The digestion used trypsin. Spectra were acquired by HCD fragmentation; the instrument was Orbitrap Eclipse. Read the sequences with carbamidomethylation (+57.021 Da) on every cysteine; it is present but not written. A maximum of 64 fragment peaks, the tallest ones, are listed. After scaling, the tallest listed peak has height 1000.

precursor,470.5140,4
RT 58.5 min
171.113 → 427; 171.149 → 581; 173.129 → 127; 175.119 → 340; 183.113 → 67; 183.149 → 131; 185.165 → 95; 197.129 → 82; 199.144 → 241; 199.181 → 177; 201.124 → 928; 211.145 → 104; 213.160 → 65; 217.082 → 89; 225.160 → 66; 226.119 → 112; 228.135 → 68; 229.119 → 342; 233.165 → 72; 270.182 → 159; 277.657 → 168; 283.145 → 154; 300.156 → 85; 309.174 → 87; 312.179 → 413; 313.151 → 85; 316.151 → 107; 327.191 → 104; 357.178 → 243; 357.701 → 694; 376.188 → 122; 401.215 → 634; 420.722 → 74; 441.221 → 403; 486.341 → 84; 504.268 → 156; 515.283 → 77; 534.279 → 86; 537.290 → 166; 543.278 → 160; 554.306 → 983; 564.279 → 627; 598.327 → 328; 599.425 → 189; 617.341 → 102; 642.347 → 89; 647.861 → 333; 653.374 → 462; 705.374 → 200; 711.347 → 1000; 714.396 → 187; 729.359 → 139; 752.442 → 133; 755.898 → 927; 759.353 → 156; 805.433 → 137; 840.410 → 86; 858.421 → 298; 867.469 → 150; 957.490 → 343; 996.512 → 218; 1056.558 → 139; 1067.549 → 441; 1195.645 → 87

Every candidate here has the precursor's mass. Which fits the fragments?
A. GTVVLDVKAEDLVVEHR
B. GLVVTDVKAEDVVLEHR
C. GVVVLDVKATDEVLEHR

Option B. Tally of matched b and y ions: 12 for A, 22 for B and 8 for C.

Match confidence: 99%
Peak labels:
| m/z | ion |
|---|---|
| 554.306 | y4 |
| 201.124 | internal VT |
| 755.898 | y13^2 |
| 171.149 | internal VV-28 |
| 653.374 | y5 |
| 1067.549 | y9 |
| 171.113 | b2 |
| 312.179 | y2 |
| 441.221 | y3 |
| 175.119 | y1 |
| 647.861 | y11^2 |
| 598.327 | y10^2 |
| 199.144 | internal VV |
| 996.512 | y8 |
| 705.374 | y12^2 |
| 277.657 | y4^2 |
| 537.290 | y14^3 |
| 270.182 | b3 |
| 504.268 | y13^3 |
| 867.469 | y7 |
| 805.433 | y14^2 |
| 752.442 | y6 |
| 173.129 | internal VT-28 |
| 316.151 | internal VTD |
| 327.191 | y5^2 |
| 185.165 | internal LV-28 |
| 217.082 | internal TD |
| 1195.645 | y10 |
| 534.279 | y9^2 |
| 183.113 | internal VT-18 |
| 213.160 | internal LV |
Probable co-eluting peptide: DLFYPER/2 at m/z 470.23, with b2 229.119, b3 376.188, y3 401.215, y4 564.279, y5 711.347